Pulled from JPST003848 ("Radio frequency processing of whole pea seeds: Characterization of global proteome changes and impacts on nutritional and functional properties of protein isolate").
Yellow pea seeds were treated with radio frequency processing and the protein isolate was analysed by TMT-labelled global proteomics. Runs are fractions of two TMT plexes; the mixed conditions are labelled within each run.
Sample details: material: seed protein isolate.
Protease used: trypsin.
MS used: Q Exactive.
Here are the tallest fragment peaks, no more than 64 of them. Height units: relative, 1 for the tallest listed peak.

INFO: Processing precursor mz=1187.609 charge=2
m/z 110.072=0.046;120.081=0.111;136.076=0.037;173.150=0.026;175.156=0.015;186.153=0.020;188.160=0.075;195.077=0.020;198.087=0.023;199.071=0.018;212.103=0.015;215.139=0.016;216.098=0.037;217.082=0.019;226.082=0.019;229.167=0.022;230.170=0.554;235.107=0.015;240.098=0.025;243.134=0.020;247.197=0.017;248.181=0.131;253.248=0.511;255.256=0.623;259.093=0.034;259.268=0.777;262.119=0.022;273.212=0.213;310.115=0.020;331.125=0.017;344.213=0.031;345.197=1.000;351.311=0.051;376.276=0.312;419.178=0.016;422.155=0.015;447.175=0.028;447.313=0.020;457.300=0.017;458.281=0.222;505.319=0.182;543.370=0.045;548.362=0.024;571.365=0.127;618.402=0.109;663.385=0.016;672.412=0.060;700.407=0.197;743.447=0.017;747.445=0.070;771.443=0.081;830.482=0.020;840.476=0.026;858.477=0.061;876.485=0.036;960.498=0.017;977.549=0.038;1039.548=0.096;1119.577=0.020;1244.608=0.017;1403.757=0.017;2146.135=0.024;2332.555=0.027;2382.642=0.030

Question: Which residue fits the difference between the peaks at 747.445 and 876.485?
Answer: Measured gap 129.040 versus residue mass 129.043: a match to glutamate (E).

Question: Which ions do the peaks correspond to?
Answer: 376.276 y1 | 505.319 y2 | 618.402 y3 | 747.445 y4 | 876.485 y5 | 1039.548 y6 | 345.197 b1 | 458.281 b2 | 571.365 b3 | 700.407 b4 | 771.443 b5 | 858.477 b6 | 543.370 a3 | 672.412 a4 | 743.447 a5 | 830.482 a6 | 198.087 internal NT-H2O | 199.071 internal TD-H2O | 215.139 internal LE-CO | 216.098 internal NT | 217.082 internal TD | 235.107 internal SF | 243.134 internal LE | 259.093 internal EE | 262.119 internal FN | 331.125 internal NTD | 422.155 internal YEE | 120.081 imm. F | 136.076 imm. Y | 230.170 intact tag

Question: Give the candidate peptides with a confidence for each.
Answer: {"[TMT6plex]-N[Deamidated]ILEASFNTDYEEIEK[TMT6plex]": "firm"}